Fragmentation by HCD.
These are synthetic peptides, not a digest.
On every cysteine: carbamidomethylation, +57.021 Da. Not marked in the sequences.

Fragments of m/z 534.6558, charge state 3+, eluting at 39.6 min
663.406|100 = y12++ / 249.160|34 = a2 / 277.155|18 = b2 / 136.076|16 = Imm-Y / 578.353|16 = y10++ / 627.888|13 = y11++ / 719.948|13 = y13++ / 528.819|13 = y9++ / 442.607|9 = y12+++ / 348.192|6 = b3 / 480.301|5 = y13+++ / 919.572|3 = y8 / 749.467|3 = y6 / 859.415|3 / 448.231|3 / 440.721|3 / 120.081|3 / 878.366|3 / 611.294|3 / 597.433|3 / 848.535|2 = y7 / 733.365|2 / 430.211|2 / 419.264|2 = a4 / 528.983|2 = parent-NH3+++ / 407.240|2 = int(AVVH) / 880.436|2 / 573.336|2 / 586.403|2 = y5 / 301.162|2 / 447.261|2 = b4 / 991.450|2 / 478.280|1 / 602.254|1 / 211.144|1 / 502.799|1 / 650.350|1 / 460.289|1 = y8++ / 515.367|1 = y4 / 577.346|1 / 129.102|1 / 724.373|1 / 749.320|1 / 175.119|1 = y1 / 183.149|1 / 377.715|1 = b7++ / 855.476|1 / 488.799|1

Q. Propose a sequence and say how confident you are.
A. YLAVVHAVYALKVR (99%)